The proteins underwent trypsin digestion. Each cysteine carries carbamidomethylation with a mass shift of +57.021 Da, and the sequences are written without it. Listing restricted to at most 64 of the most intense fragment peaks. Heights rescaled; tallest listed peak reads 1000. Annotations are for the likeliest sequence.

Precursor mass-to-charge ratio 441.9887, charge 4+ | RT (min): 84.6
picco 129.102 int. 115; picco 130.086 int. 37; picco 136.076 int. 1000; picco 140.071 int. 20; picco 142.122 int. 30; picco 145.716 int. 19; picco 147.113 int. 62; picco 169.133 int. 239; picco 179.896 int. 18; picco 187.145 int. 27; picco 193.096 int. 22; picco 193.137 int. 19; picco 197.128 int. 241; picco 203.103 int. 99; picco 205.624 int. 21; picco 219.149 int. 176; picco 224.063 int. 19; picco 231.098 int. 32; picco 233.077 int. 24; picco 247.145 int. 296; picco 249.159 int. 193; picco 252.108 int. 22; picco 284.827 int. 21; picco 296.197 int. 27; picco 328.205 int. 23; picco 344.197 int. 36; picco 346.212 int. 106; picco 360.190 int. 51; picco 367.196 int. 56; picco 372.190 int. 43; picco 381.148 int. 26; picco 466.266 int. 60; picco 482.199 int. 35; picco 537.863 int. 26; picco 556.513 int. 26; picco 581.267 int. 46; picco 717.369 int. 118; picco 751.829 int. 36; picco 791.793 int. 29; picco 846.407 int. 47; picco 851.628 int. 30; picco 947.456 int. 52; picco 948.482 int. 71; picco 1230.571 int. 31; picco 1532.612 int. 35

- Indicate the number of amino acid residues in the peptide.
  15 residues in total.

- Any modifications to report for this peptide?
  No, none to report.

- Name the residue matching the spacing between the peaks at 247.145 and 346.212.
  A gap of 99.067 fits valine (V), residue mass 99.068.

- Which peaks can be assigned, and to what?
  y1-H2O+: 129.102
y1-NH3+: 130.086
Y immonium: 136.076
y1+: 147.113
int(VP-CO): 169.133
int(VP): 197.128
int(TE-CO): 203.103
a2+: 219.149
int(TE): 231.098
b2+: 247.145
int(NH): 252.108
int(VPV): 296.197
b3-H2O+: 328.205
int(FVP): 344.197
b3+: 346.212
int(PVY): 360.190
y3+: 367.196
int(ENH): 381.148
y4+: 466.266
int(TENH): 482.199
y6+: 717.369
y7+: 846.407
y8+: 947.456

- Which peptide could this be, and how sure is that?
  {"VFVPVYITENHVGYK": "near certain"}

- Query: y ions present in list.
  y1, y3, y4, y6, y7 and y8.

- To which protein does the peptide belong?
  Small ribosomal subunit protein uS19 (rpsS, Q9ZJR7, Helicobacter pylori), residues 56 to 70.

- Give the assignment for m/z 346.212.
  For m/z 346.212, the assignment is b3+: the first 3 residues (VFV), charge 1+.